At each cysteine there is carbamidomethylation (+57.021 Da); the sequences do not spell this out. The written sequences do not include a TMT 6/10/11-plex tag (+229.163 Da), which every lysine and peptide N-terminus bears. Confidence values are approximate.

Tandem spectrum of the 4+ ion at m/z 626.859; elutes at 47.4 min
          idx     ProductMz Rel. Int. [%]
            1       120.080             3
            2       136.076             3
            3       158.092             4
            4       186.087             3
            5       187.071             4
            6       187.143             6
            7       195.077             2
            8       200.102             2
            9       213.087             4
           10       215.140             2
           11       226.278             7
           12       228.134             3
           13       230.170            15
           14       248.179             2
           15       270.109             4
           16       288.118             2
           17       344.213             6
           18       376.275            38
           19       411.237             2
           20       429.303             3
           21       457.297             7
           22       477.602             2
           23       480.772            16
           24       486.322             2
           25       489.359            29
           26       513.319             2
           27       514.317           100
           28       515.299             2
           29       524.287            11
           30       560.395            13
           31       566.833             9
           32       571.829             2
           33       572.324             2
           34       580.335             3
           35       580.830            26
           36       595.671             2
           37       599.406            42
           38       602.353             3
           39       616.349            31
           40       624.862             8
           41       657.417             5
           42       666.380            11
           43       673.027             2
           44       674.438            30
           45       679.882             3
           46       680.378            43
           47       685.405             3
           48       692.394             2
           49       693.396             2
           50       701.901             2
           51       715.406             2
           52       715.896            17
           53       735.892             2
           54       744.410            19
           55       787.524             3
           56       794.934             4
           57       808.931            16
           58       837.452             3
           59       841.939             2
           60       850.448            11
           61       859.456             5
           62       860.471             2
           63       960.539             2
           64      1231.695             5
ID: EKEDSLAQAGETINALK
Estimated probability: 99%
Not ruled out: none
Modifications: only the fixed ones; Theoretical neutral mass: 2503.4102 Da; Matched intensity: 59%; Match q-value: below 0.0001; From protein: Mitotic spindle assembly checkpoint protein MAD1 (MAD1L1, Q9Y6D9); Position in protein: 147-163; Protein's organism: Homo sapiens; Neutral mass: 2503.407 Da; Stretches of unproven order: E1-D4
Assigned peaks: 376.28 (y1+), 489.36 (y2+), 560.40 (y3+), 674.44 (y4+), 787.52 (y5+), 960.54 (b4+), 480.77 (b4++), 524.29 (b5++), 580.83 (b6++), 1231.70 (b7+), 616.35 (b7++), 680.38 (b8++), 715.90 (b9++), 744.41 (b10++), 808.93 (b11++), 859.46 (b12++), 657.42 (y4-NH3+), 571.83 (b6-H2O++), 735.89 (b10-NH3++), 850.45 (b12-H2O++), 158.09 (internal NA-CO), 186.09 (internal NA), 187.07 (internal GE), 187.14 (internal TI-CO), 200.10 (internal AQ), 215.14 (internal TI), 228.13 (internal IN), 270.11 (internal GET-H2O), 288.12 (internal GET), 230.17 (tag ion)

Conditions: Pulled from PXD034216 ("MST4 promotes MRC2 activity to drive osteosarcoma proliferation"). Biological source: Homo sapiens. The sample: strain: SaOS-2; material: osteosarcoma cells; tmt mix: MST4 overexpression and empty vector control, three replicates each. The sample was digested using trypsin. Mass spectrometer Orbitrap Fusion, fragmentation HCD.